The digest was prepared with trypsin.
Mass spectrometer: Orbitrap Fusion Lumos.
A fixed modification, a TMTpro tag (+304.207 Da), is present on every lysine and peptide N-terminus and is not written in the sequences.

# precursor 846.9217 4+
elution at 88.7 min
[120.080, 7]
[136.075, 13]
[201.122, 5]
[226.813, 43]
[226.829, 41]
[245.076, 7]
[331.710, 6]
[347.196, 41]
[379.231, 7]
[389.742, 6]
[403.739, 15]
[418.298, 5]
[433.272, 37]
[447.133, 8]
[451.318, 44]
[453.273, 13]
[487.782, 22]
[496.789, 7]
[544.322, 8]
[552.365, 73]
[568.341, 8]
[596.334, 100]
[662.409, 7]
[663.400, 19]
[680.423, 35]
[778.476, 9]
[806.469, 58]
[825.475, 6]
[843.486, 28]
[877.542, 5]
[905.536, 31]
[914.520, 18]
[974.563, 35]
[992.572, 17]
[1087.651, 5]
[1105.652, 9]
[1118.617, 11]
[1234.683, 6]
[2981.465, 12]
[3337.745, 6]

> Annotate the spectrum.
120.08: imm. F; 136.08: imm. Y; 201.12: internal SI; 245.08: internal ED; 331.71: y3-H2O++; 433.27: b1; 447.13: internal DESD; 451.32: y1; 552.37: y2; 568.34: a2; 596.33: b2; 662.41: y3-H2O; 663.40: y3-NH3; 680.42: y3; 778.48: a4; 806.47: b4; 825.48: y4-H2O; 843.49: y4; 877.54: a5; 905.54: b5; 914.52: y5; 974.56: b6-H2O; 992.57: b6; 1087.65: b7-H2O; 1105.65: b7; 1118.62: y7; 1234.68: b8

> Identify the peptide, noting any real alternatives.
{"QYPIVSIEDGLDESDWDGFAYQTK": "99%"}